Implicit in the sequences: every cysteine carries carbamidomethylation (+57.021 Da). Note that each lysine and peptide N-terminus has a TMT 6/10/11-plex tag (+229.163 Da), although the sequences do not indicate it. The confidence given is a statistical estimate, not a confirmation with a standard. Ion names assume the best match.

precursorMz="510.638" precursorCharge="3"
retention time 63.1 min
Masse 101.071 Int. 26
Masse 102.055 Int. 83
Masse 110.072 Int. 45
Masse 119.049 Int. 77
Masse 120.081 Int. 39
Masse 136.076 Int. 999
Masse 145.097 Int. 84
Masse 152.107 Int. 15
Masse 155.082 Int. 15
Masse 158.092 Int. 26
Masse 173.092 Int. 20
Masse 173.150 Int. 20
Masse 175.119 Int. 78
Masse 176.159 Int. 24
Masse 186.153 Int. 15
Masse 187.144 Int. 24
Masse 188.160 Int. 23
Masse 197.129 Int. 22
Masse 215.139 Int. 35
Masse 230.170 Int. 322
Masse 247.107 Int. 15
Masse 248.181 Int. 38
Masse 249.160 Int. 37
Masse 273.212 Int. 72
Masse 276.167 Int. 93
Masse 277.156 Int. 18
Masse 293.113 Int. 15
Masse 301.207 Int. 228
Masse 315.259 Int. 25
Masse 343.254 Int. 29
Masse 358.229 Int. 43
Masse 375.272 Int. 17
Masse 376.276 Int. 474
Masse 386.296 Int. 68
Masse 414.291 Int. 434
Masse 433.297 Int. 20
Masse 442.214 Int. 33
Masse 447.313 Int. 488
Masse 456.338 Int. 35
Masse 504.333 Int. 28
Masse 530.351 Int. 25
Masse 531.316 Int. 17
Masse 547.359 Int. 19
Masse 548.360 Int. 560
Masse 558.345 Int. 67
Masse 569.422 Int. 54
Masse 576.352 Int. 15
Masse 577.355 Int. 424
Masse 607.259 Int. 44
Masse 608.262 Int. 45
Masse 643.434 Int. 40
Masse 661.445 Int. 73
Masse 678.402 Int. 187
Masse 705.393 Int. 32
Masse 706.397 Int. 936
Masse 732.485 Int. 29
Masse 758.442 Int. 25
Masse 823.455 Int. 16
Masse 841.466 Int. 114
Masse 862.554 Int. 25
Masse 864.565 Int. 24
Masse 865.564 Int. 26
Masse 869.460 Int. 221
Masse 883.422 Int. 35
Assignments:
ion	m/z
y1 +K	376.276
y2 +A	447.313
y3 +T	548.360
y4 +L	661.445
b1 +A	301.207
b2 +L	414.291
b3 +Y	577.355
b4 +E	706.397
b5 +Y	869.460
y3-H2O	530.351
y4-H2O	643.434
a1	273.212
a2	386.296
a4	678.402
a5	841.466
int. TA-CO	145.097
int. TA-H2O	155.082
int. TA	173.092
int. LT-CO	187.144
int. LT-H2O	197.129
int. LT	215.139
int. LY-CO	249.160
int. LY	277.156
int. YE	293.113
immonium E	102.055
immonium Y	136.076
cleaved tag	230.170
Candidate: ALYEYLTAK
Estimated confidence: confident, 99%
Intensity explained: 83%
Backbone bonds with an ion: 8 of 8
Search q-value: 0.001
Organism: Mus musculus
Measured neutral mass: 1528.892 Da

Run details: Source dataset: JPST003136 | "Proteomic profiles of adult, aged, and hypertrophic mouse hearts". Sample source (organism): Mus musculus. Sample conditions: strain: C57BL/6J; material: heart left ventricle. Proteins were proteolysed with trypsin. Instrument: Q Exactive (fragmentation by HCD).